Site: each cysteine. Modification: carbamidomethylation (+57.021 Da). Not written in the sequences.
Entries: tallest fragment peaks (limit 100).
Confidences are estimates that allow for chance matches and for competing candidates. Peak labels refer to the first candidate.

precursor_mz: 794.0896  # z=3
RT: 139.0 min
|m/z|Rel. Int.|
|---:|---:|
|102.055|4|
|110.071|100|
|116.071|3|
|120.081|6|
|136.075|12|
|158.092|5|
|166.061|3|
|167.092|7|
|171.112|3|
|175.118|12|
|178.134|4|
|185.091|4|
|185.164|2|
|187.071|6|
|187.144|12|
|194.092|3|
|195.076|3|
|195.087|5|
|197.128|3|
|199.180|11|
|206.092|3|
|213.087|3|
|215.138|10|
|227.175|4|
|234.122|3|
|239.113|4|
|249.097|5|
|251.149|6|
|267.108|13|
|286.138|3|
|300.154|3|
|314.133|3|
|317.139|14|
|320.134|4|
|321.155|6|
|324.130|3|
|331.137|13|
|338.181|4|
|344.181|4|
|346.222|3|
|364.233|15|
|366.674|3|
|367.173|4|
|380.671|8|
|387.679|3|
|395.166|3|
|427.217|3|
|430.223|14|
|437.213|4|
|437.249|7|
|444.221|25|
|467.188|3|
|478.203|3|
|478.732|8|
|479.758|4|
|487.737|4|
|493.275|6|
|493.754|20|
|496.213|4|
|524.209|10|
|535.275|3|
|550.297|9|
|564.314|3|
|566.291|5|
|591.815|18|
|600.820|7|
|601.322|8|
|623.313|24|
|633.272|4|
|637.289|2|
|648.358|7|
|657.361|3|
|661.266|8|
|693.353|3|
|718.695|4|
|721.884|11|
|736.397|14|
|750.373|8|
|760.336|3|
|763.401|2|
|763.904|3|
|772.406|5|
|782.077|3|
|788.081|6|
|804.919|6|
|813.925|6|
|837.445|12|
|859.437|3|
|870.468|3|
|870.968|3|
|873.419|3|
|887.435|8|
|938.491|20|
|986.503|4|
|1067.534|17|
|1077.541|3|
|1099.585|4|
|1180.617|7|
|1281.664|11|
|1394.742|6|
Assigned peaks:
y1+ +R 175.118
y2+ +Y 338.181
y3+ +V 437.249
y4+ +E 566.291
y5+ +G 623.313
y6+ +I 736.397
y7+ +T 837.445
y8+ +T 938.491
y9+ +E 1067.534
y10+ +L 1180.617
y11+ +T 1281.664
y12+ +I 1394.742
y19++ 1077.541
y19+++ 718.695
b2+ +IL 227.175
b3+ +H 364.233
b4+ +E 493.275
b5+ +A 564.314
b6+ +E 693.353
b7+ +G 750.373
b8+ +H 887.435
b8++ 444.221
b9+ +V 986.503
b9++ 493.754
b10+ +I 1099.585
b10++ 550.297
b11++ +T 600.820
b12++ +L 657.361
b13++ +E 721.884
b14++ +T 772.406
y1-NH3+ 158.092
y2-NH3+ 321.155
b3-H2O+ 346.222
b11-H2O++ 591.815
b12-H2O++ 648.358
b14-H2O++ 763.401
b15-H2O++ 813.925
b16-H2O++ 870.468
a2+ 199.180
a8+ 859.437
p-H2O+++ 788.081
internal-GH-CO 167.092
internal-IG 171.112
internal-EG 187.071
internal-IT-CO 187.144
internal-GH 195.087
internal-IT-H2O 197.128
internal-IT 215.138
internal-HE-CO 239.113
internal-HE-H2O 249.097
internal-LH 251.149
internal-HE 267.108
internal-GEV 286.138
internal-IGE 300.154
internal-EGH 324.130
internal-TLE 344.181
internal-AEGH 395.166
internal-HEAE 467.188
Imm-E 102.055
Imm-H 110.071
Imm-Y 136.075
b11++ M+1 601.322
b14-H2O++ M+1 763.904
b16-H2O++ M+1 870.968
Assignment: ILHEAEGHVITLETTIGEVYR (confident)
Modifications: none
Formula: C106H170N28O34
Theoretical neutral mass: 2379.2434 Da
Precursor mass error: +1.5 ppm
Explained intensity: 77%
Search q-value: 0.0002
Residues the ladder does not order: none

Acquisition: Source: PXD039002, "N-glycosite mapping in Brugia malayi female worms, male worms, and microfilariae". Source species: Brugia malayi. Experimental condition: material: microfilariae; time: microfilariae; treatment: PNGase F deglycosylation in 18O water; extract: total tryptic peptides (no enrichment). Enzyme used for proteolysis: trypsin. Acquired on Q Exactive with HCD.